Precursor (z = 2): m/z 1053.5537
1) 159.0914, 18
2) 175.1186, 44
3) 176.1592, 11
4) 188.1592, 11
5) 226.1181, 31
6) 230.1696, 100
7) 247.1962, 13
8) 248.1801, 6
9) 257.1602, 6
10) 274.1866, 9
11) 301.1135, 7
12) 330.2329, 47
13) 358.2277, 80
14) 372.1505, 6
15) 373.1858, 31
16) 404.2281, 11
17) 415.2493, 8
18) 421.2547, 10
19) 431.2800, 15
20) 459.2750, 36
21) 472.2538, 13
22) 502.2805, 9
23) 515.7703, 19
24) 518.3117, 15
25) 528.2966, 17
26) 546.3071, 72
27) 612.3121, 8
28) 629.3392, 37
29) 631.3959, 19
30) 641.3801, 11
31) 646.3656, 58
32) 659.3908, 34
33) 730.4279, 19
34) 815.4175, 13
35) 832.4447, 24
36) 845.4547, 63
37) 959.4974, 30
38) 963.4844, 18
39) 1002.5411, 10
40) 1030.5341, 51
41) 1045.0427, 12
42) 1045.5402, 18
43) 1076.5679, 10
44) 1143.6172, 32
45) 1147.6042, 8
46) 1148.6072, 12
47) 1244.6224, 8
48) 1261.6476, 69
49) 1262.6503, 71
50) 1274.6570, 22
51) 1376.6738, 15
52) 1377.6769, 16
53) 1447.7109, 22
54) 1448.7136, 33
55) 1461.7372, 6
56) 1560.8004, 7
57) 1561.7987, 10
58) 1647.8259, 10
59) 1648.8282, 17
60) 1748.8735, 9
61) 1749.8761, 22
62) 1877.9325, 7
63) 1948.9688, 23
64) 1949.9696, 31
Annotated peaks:
175.1186 → y1
274.1866 → y2
421.2547 → y3
646.3656 → y5
832.4447 → y6
963.4844 → y7
1076.5679 → y8
1147.6042 → y9
1261.6476 → y10
1376.6738 → y11
1447.7109 → y12
1560.8004 → y13
1647.8259 → y14
1748.8735 → y15
358.2277 → b1
459.2750 → b2
546.3071 → b3
659.3908 → b4
730.4279 → b5
845.4547 → b6
959.4974 → b7
1030.5341 → b8
1143.6172 → b9
1274.6570 → b10
257.1602 → y2-NH3
404.2281 → y3-NH3
629.3392 → y5-NH3
815.4175 → y6-NH3
1244.6224 → y10-NH3
528.2966 → b3-H2O
641.3801 → b4-H2O
330.2329 → a1
431.2800 → a2
518.3117 → a3
631.3959 → a4
1002.5411 → a8
1045.0427 → precursor-NH3++
226.1181 → PQ internal
301.1135 → ADN internal
372.1505 → ADNA internal
373.1858 → PQF internal
472.2538 → PQFV internal
159.0914 → immonium W
230.1696 → intact tag
1045.5402 → precursor-NH3++ iso1
1262.6503 → y10 iso1
1377.6769 → y11 iso1
1448.7136 → y12 iso1
1561.7987 → y13 iso1
1648.8282 → y14 iso1
First choice: [+229.1629]-QTSIADNAIMWPQFVR 99%
PTMs: a TMT 6/10/11-plex tag on the N-terminus
Calculated monoisotopic mass: 2105.0931 Da
Mass error: -0.1 ppm
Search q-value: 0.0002

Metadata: Sampled organism(s): Drosophila melanogaster. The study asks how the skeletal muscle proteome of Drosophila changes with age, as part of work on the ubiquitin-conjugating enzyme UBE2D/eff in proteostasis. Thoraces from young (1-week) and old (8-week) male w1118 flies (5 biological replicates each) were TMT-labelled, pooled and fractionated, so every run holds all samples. The proteins had been digested by trypsin. Peptides were fragmented with HCD and the spectra were recorded on Orbitrap Fusion.